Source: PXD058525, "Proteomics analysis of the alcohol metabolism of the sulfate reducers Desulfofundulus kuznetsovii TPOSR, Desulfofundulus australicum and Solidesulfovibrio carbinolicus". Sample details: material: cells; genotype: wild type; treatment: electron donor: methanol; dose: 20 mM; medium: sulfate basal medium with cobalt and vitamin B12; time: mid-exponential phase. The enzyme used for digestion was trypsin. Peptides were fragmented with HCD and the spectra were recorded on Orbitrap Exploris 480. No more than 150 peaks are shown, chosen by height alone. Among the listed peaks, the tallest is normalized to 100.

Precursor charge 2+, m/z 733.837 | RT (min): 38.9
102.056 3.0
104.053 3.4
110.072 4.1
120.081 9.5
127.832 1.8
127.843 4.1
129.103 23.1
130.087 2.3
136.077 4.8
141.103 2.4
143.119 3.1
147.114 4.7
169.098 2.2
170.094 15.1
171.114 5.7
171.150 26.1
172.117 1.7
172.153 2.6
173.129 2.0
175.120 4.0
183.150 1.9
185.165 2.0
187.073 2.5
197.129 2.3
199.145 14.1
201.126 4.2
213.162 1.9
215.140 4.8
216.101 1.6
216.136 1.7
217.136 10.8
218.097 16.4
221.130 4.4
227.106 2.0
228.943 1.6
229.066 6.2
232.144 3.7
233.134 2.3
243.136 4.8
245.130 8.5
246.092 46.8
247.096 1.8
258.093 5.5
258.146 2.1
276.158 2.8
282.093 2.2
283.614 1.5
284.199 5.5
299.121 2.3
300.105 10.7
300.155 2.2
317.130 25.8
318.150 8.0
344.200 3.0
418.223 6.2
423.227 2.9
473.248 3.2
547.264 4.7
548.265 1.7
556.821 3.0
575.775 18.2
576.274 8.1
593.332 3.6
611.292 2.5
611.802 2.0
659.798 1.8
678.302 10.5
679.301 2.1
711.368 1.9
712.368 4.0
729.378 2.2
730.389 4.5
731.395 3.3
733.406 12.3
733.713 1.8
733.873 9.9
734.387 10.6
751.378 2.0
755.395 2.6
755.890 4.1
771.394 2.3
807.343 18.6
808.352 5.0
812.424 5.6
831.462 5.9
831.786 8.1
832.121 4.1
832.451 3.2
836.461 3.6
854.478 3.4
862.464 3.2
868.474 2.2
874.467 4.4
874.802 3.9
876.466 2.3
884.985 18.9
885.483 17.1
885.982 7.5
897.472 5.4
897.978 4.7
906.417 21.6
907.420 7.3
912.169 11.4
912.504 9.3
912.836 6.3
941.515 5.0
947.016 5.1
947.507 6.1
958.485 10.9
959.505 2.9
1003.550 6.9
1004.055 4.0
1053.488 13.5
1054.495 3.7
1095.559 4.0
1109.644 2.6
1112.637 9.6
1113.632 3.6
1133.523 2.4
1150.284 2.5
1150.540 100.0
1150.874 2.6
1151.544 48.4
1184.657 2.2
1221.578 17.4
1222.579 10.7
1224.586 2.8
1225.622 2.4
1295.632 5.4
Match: NMAPFVEMEWGR [firm, 99%]
Modified residues: none
Calculated monoisotopic mass: 1465.6482 Da
Bonds covered: 10 of 11
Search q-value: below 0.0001
Protein match: D-lactate dehydrogenase (cytochrome) (C3Y92_11995, A0A4P6HL31)
Location: 490-501
Order not fixed by the main ion series: N1-M2
What each peak is: 102.056 (imm(E)), 104.053 (imm(M)), 120.081 (imm(F)), 141.103 (internal AP-CO), 169.098 (internal AP), 175.120 (y1+), 217.136 (internal PF-CO), 218.097 (a2+), 229.066 (b2-NH3+), 232.144 (y2+), 245.130 (internal PF), 246.092 (b2+), 247.096 (b2+ M+1), 299.121 (b3-H2O+), 300.105 (b3-NH3+), 317.130 (b3+), 344.200 (internal PFV), 418.223 (y3+), 547.264 (y4+), 548.265 (y4+ M+1), 575.775 (y9++), 576.274 (y9++ M+1), 611.292 (y10++), 678.302 (y5+), 679.301 (y5+ M+1), 807.343 (y6+), 808.352 (y6+ M+1), 906.417 (y7+), 907.420 (y7+ M+1), 1053.488 (y8+), 1054.495 (y8+ M+1), 1133.523 (y9-NH3+), 1150.540 (y9+), 1151.544 (y9+ M+1), 1221.578 (y10+), 1222.579 (y10+ M+1)